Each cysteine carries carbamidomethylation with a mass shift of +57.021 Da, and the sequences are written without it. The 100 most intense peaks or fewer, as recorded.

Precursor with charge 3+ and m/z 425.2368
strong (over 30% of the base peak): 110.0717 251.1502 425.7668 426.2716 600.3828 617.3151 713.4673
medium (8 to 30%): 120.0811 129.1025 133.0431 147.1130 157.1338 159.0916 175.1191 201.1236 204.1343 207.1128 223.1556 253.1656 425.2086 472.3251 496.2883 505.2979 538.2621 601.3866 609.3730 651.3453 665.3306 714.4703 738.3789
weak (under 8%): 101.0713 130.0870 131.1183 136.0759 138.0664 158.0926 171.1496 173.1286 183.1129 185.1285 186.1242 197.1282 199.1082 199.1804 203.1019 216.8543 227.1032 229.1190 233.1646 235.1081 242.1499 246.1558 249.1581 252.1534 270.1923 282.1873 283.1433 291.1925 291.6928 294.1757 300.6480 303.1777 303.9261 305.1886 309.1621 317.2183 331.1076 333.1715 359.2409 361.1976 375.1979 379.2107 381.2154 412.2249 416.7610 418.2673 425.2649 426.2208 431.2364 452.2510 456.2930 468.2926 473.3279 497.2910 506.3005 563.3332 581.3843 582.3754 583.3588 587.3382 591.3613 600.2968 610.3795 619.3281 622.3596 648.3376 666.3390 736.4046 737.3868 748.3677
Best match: LRPELCSTLGK (confident)
Modifications: only the fixed ones; Elemental formula: C54H96N16O17S; Error: +2.0 ppm; Explained intensity: 23%; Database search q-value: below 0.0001; Source protein: Collagen alpha-4(VI) chain (Col6a4, A2AX52); Order not shown by the fragments: L1-R2, P3-E4
Interpreted peaks: 147.1130 -> y1 +K | 204.1343 -> y2 +G | 317.2183 -> y3 +L | 418.2673 -> y4 +T | 505.2979 -> y5 +S | 665.3306 -> y6 +C | 333.1715 -> y6^2 | 270.1923 -> b2 +LR | 496.2883 -> b4 +PE | 609.3730 -> b5 +L | 305.1886 -> b5^2 | 129.1025 -> y1-H2O | 130.0870 -> y1-NH3 | 186.1242 -> y2-H2O | 201.1236 -> y4-NH3^2 | 253.1656 -> b2-NH3 | 175.1191 -> b3-H2O^2 | 591.3613 -> b5-H2O | 468.2926 -> a4 | 133.0431 -> C(cam) immonium | 497.2910 -> b4 isotope | 506.3005 -> y5 isotope | 610.3795 -> b5 isotope | 666.3390 -> y6 isotope

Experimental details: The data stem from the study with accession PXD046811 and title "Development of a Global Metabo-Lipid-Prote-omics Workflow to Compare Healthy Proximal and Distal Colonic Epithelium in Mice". Species: Mus musculus. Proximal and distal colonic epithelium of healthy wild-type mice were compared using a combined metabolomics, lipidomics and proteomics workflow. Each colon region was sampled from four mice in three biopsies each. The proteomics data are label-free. Conditions of this sample: genotype: wild type; health: healthy. Enzymatic digestion was performed using trypsin. Acquired on Q Exactive HF-X with HCD.